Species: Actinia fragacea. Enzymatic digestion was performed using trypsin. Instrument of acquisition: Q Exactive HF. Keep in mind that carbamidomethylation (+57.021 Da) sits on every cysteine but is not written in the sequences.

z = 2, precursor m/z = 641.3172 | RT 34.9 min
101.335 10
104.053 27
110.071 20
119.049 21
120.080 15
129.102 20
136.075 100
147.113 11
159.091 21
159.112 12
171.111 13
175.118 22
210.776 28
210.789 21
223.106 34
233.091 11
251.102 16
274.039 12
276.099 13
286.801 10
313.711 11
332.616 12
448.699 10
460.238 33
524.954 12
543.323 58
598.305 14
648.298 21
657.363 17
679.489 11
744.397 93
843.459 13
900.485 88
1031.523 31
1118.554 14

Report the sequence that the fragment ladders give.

The precursor sits at m/z 641.3172 with charge 2+, so the neutral mass is 1280.620 Da.

y-ion series, C-terminus onward, starting at 19.018 (water plus a proton):
y1 175.118: +156.100 = R
y ion 543.323: +368.205 = an unread stretch
y ion 657.363: +114.040 = N
y ion 744.397: +87.034 = S
y ion 843.459: +99.062 = V
y ion 900.485: +57.026 = G
y ion 1031.523: +131.038 = M
y ion 1118.554: +87.031 = S
Last y ion to MH+: 163.07 = Y

So far the sequence reads YSMGVSN[368.205 Da]R, with masses in place of the unread parts.

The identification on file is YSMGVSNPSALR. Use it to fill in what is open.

PSAL accounts for the 368.205 gap (calc. 368.206).
The whole peptide comes to 1280.618 Da, against 1280.620 measured.

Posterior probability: 0.99
Peaks accounted for: 175.118 (y1 +R), 543.323 (y5), 657.363 (y6 +N), 744.397 (y7 +S), 843.459 (y8 +V), 900.485 (y9 +G), 1031.523 (y10 +M), 1118.554 (y11 +S), 251.102 (b2 +YS), 233.091 (b2-H2O), 223.106 (a2), 276.099 (int. SMG), 104.053 (M immonium), 136.075 (Y immonium)